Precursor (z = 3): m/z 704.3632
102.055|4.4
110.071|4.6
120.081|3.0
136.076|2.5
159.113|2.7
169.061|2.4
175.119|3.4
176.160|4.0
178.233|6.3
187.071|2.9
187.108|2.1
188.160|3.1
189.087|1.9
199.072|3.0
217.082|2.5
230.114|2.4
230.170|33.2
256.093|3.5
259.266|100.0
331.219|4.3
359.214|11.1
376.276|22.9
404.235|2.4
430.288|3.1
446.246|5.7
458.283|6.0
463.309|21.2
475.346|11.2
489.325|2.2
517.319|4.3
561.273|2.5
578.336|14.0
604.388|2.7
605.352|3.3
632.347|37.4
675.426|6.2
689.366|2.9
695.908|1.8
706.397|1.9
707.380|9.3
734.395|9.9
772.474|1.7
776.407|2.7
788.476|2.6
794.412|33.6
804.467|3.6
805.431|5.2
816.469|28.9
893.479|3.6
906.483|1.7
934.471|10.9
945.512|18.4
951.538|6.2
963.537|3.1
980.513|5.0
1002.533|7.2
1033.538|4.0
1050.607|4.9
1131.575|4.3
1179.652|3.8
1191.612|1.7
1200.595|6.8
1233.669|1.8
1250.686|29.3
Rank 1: [TMT6plex]-SSIDALEGESVSEDSK[TMT6plex] (confidence 0.99)
Molecular formula: C82[13C]8H149N19[15N]2O36; Calculated monoisotopic mass: 2110.0683 Da; Precursor error: -0.3 ppm; Matched intensity: 50%; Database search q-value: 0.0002; Taxon: Bacillus subtilis; Residues the ladder does not order: S1-S2, A5-L6
Fragment assignments:
102.06: immonium E
159.11: SV-CO internal
187.07: DA internal
187.11: SV internal
189.09: ES-CO internal
199.07: ES-H2O internal
217.08: ES internal
230.17: cleaved tag
376.28: y1
404.24: b2
463.31: y2
489.33: a3
517.32: b3
578.34: y3
632.35: b4
689.37: y4-H2O
707.38: y4
776.41: y5-H2O
788.48: a6
794.41: y5
816.47: b6
893.48: y6
945.51: b7
980.51: y7
1002.53: b8
1131.58: b9
1200.60: b10-H2O
Looks chimeric with: [TMT6plex]-EVFEAEVK[TMT6plex] [z=2] - b2 458.28, y2 475.35, y3 604.39, b3 605.35, y4 675.43, b4 734.40, y5 804.47, b5 805.43, b6 934.47, y6 951.54, b7 1033.54, y7 1050.61

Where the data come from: Sample organism: Bacillus subtilis PY79. Sample details: strain: PY79; material: mature spores; extract: high pH reversed-phase peptide fraction; fraction: 1. Digestion of the proteins employed trypsin. The spectra were recorded on Orbitrap Fusion.